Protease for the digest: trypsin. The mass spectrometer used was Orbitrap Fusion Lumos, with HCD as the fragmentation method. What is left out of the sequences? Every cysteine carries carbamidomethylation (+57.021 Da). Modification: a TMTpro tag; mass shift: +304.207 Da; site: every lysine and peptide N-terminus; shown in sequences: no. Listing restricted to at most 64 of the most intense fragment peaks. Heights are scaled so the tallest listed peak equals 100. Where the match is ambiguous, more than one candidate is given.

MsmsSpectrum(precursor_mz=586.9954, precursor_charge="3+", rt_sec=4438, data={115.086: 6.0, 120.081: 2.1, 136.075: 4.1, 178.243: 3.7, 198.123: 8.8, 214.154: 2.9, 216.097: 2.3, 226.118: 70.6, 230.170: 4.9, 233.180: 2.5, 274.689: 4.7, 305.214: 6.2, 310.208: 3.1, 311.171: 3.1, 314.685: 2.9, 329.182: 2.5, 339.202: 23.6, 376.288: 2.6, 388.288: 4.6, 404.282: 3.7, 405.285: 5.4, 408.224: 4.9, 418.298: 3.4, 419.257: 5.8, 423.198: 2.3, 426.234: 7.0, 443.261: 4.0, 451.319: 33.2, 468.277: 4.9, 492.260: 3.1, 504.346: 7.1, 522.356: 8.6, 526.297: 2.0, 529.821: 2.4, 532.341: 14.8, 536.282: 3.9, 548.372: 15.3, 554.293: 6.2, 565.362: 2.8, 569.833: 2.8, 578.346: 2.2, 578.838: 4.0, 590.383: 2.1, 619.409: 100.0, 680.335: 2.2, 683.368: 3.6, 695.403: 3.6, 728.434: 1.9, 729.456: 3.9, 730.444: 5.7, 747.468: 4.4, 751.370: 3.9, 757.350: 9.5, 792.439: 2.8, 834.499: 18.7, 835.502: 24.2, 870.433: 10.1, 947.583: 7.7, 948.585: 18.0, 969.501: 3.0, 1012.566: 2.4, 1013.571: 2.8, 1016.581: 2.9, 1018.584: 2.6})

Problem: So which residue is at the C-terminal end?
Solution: It is lysine (K).

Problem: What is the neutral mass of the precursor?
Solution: Computed: 1757.964 Da. Method: (m/z − 1.00728) × 3.

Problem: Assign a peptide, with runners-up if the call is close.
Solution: YCELVGANPK
Est. probability: 0.99
Alternatives: nothing close

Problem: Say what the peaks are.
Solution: 136.075 (imm(Y)), 274.689 (y2^2), 305.214 (tag ion), 451.319 (y1), 468.277 (b1), 548.372 (y2), 757.350 (b3), 870.433 (b4), 969.501 (b5)

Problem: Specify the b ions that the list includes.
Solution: b1, b3, b4 and b5.

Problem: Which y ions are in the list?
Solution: y1 and y2.

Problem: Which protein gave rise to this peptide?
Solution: N-terminal kinase-like protein (SCYL1, Q96KG9), residues 240 to 249.